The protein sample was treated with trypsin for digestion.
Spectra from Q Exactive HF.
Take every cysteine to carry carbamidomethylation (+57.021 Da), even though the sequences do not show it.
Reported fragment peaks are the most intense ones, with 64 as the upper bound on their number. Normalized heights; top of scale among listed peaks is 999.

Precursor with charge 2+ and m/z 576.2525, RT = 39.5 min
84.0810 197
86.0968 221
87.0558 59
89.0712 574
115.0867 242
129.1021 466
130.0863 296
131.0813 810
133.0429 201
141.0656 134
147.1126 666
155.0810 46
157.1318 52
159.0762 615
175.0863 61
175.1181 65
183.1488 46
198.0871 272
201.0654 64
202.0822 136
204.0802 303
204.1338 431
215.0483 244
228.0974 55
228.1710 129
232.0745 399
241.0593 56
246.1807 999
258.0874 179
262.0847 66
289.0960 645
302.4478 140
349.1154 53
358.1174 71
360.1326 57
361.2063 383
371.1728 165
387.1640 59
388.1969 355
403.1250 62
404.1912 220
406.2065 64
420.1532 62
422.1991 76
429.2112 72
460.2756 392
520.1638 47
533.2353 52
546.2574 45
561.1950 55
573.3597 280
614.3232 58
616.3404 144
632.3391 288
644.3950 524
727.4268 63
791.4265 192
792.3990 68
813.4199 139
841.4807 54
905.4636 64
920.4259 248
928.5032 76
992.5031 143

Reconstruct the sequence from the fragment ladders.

A neutral mass of 1150.490 Da follows from the precursor at m/z 576.2525 with charge 2+.

y ions in order from the C-terminus, measured from water plus a proton (19.018):
y1 147.1126: +128.0948 = K
y2 204.1338: +57.0212 = G
y 422.1991: +218.0653 = a gap that fits A + M(+15.99), or M + S (order open)
y 632.3391: +210.1400 = a gap that fits L/I + P (order open)
y 920.4259: +288.0868 = a gap that fits C(+57.02) + Q (order open)
Step from the last y ion to MH+: 231.07 = a gap that fits A + C(+57.02) (order open)

For the b series, read from the N-terminus and start from a proton (1.007):
b2 232.0745: +231.0672 = a gap that fits A + C(+57.02) (order open)
b3 289.0960: +57.0215 = G
b4 360.1326: +71.0366 = A
b5 520.1638: +160.0312 = C(+57.02)

The steps fix <gap 231.0672>GAC<gap 210.1400><gap 218.0653>GK, where a mass stands for residues that they leave open.

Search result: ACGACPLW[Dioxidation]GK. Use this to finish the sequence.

The gap of 231.0672 is AC[Carbamidomethyl], calculated 231.068.
The gap of 210.1400 is PL, calculated 210.137.
The gap of 218.0653 is W[Dioxidation], calculated 218.069.
Whole peptide: calculated 1150.490 Da, measured 1150.490.

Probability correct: 0.90
Peaks accounted for:
84.08: K-NH3 immonium
86.10: L/I immonium
129.10: y1-H2O
130.09: y1-NH3
133.04: C(cam) immonium
147.11: y1
204.08: a2
204.13: y2
232.07: b2
289.10: b3
360.13: b4
371.17: internal-CPL
404.19: y3-H2O
422.20: y3
429.21: internal-PLW[Dioxidation]
520.16: b5
632.34: y5
920.43: y8